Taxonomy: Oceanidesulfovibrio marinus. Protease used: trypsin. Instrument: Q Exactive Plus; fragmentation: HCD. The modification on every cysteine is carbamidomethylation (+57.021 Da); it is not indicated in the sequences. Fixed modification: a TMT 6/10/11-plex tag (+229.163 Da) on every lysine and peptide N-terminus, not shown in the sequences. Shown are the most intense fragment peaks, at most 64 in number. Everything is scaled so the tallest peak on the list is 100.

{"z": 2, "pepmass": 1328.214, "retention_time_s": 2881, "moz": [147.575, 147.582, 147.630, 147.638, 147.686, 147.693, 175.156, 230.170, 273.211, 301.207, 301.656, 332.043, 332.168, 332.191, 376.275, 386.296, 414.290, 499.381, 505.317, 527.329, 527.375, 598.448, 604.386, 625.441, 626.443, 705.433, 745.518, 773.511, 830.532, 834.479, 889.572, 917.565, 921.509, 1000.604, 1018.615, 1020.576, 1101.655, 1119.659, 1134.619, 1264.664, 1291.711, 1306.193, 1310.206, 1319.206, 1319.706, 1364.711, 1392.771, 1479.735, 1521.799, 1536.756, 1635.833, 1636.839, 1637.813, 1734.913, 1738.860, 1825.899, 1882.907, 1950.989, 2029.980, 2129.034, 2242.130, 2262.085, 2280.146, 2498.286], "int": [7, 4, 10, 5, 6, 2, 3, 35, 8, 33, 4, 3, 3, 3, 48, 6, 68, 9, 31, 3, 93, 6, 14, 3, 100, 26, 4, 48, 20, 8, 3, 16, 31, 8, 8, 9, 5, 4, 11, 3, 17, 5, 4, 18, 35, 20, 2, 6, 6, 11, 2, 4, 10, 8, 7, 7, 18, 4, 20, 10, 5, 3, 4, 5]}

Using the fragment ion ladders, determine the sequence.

With a charge of 2+, the precursor at m/z 1328.214 amounts to 2654.413 Da as a neutral molecule.

Take water plus a proton (19.018) as the start and read the y series from the C-terminus:
y1 376.275: +357.257 = K(+229.16)
y2 505.317: +129.042 = E
y3 604.386: +99.069 = V
y4 705.433: +101.047 = T
y5 834.479: +129.046 = E
y6 921.509: +87.030 = S
y7 1020.576: +99.067 = V
y8 1134.619: +114.043 = N
y10 1364.711: +230.092 = a gap, perhaps E + T, or M + V
y11 1479.735: +115.024 = a mass that would fit D
y12 1536.756: +57.021 = G
y13 1637.813: +101.057 = T
y14 1738.860: +101.047 = T
y15 1825.899: +87.039 = S
y16 1882.907: +57.008 = G
y17 2029.980: +147.073 = F
y18 2129.034: +99.054 = V
y19 2242.130: +113.096 = L/I
From the final y ion to the whole peptide (MH+): 413.29 = a gap, perhaps A + L/I, after taking off the terminal +229.16

b fragments, read from the N-terminus, starting with one proton (1.007):
b1 301.207: +300.200 = A with the terminal +229.16
b2 414.290: +113.083 = L/I
b3 527.375: +113.085 = L/I
b4 626.443: +99.068 = V
b5 773.511: +147.068 = F
b6 830.532: +57.021 = G
b7 917.565: +87.033 = S
b8 1018.615: +101.050 = T
b9 1119.659: +101.044 = T
b11 1291.711: +172.052 = a gap, perhaps D + G
b13 1521.799: +230.088 = a gap, perhaps E + T
b14 1635.833: +114.034 = N
b15 1734.913: +99.080 = V
b17 1950.989: +216.076 = a gap, perhaps D + T, or E + S
b? 2280.146: +329.157 = residues left unassigned
Interval from the last b ion to the full peptide (MH+ less H2O): 357.26 = K(+229.16)

Sequence with mass gaps: ALLVFGSTTG[gap 115.024][gap 230.088]NVSETVEK. Leu and Ile weigh the same, so both are written L.

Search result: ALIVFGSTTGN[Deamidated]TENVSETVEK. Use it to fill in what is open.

N[Deamidated] weighs 115.027, for the gap of 115.024.
TE weighs 230.090, for the gap of 230.088.
Whole peptide: calculated 2654.406 Da, measured 2654.413.

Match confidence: 99%
Fragment matches: [(376.28, "y1 +K"), (505.32, "y2 +E"), (604.39, "y3 +V"), (705.43, "y4 +T"), (834.48, "y5 +E"), (921.51, "y6 +S"), (1020.58, "y7 +V"), (1134.62, "y8 +N"), (1364.71, "y10 +TE"), (1479.74, "y11 +N[Deamidated]"), (1536.76, "y12 +G"), (1637.81, "y13 +T"), (1738.86, "y14 +T"), (1825.90, "y15 +S"), (1882.91, "y16 +G"), (2029.98, "y17 +F"), (2129.03, "y18 +V"), (2242.13, "y19 +I"), (301.21, "b1 +A"), (414.29, "b2 +L"), (527.38, "b3 +I"), (626.44, "b4 +V"), (773.51, "b5 +F"), (830.53, "b6 +G"), (917.57, "b7 +S"), (1018.62, "b8 +T"), (1119.66, "b9 +T"), (1291.71, "b11 +GN[Deamidated]"), (1521.80, "b13 +TE"), (1635.83, "b14 +N"), (1734.91, "b15 +V"), (1950.99, "b17 +SE"), (2280.15, "b20 +TVE"), (1000.60, "b8-18"), (1101.66, "b9-18"), (273.21, "a1"), (386.30, "a2"), (499.38, "a3"), (598.45, "a4"), (745.52, "a5"), (889.57, "a7"), (1319.21, "prec-18^2+"), (1319.71, "prec-17^2+"), (230.17, "intact tag"), (1636.84, "b14 M+1")]